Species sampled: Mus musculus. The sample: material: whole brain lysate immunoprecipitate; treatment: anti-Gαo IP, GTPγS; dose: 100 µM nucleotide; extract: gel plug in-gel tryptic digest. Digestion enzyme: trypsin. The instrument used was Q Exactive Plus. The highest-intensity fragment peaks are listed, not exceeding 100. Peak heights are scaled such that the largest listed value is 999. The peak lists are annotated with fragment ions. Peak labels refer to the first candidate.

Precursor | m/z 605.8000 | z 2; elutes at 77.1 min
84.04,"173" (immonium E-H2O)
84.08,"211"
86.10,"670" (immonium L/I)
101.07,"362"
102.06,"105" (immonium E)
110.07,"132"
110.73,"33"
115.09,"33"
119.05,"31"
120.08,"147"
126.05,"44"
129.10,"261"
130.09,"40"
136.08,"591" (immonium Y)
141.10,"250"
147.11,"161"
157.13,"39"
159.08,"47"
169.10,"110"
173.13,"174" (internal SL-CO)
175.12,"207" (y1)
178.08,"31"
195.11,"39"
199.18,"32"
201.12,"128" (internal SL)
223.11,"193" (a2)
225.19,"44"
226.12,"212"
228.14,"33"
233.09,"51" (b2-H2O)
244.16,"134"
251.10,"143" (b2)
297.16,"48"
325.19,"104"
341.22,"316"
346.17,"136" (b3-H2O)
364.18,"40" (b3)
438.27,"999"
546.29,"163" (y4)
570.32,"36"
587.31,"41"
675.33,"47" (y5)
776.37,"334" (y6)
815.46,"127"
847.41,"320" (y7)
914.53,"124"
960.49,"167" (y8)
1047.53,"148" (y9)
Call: YSLATEEIER (confident, 99%)
Modifications: none; Explained intensity: 47%; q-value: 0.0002; Protein: TBC1 domain family member 9B (Tbc1d9b, Q5SVR0); Location: 547-556; Precursor neutral mass: 1209.585 Da; Residues whose order the peaks leave open: E7-E9